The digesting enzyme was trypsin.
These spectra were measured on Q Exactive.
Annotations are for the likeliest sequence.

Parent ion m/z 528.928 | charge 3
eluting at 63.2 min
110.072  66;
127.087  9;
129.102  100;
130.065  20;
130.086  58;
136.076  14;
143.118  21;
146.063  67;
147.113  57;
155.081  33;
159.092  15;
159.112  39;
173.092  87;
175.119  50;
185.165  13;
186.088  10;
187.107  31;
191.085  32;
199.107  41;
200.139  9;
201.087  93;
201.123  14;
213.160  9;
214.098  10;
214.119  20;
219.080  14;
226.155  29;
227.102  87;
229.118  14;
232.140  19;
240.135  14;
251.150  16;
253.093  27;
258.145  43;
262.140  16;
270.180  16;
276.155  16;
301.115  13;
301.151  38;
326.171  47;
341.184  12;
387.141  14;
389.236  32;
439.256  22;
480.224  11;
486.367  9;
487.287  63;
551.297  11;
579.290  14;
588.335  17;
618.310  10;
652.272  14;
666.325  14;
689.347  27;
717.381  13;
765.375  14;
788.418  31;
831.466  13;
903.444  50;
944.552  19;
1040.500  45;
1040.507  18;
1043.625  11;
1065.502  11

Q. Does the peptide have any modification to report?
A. Modifications to report: none.

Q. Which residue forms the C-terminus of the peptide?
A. Lysine, written K.

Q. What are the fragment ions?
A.
  147.113 y1
  276.155 y2
  389.236 y3
  618.310 y5
  689.347 y6
  788.418 y7
  903.444 y8
  1040.500 y9
  219.080 b2
  129.102 y1-H2O
  130.086 y1-NH3
  258.145 y2-H2O
  191.085 a2
  301.115 internal AND
  301.151 internal SVN
  480.224 internal NLHD
  110.072 imm H

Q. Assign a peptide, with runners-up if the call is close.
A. MSVNLHDVANDLEK
Est. probability: 0.99
Could also be: none close

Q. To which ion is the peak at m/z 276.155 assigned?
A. The ion at m/z 276.155 is y2, corresponding to the last 2 residues (EK), charge 1+.

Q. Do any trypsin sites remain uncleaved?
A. No site was missed.